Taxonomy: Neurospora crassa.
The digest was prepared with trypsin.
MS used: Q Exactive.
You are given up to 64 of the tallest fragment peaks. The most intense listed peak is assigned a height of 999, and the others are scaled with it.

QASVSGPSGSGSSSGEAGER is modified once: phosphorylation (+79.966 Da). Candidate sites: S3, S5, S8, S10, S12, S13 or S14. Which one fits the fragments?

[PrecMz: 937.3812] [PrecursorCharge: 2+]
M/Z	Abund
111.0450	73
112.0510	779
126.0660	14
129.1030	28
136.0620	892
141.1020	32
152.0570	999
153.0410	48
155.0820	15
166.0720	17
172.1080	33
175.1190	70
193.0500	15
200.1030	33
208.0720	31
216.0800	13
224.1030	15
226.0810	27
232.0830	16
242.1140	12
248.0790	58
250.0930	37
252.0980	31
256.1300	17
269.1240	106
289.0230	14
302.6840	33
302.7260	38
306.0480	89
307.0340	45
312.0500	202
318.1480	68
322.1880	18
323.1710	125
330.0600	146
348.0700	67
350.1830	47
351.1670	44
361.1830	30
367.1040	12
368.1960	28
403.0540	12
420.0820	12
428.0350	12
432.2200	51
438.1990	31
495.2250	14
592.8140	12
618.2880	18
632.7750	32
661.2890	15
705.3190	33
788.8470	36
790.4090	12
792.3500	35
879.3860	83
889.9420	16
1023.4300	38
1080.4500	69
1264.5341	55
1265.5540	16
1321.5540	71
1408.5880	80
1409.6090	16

The modification lies on S3, hence QAS(+79.97)VSGPSGSGSSSGEAGER. The ion evidence from b3 at 367.1040 and y16 at 1408.5880 matches a modified S3 and not a modification on S5. y14 at 1264.5341, y15 at 1321.5540 and y16 at 1408.5880 can be explained by S3 but not by S8. Take y12 at 1080.4500, y15 at 1321.5540 and y16 at 1408.5880: this evidence fits S3 and not S10.

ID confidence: 95%
Assignments: 172.1080 -> a2 | 175.1190 -> y1 | 200.1030 -> b2 | 269.1240 -> b3-H3PO4 | 361.1830 -> y3 | 367.1040 -> b3 | 368.1960 -> b4-H3PO4 | 432.2200 -> y4 | 618.2880 -> y6 | 632.7750 -> y14^2 | 661.2890 -> y15^2 | 705.3190 -> y7 | 788.8470 -> y18-H3PO4^2 | 792.3500 -> y8 | 879.3860 -> y9 | 1023.4300 -> y11 | 1080.4500 -> y12 | 1264.5341 -> y14 | 1321.5540 -> y15 | 1408.5880 -> y16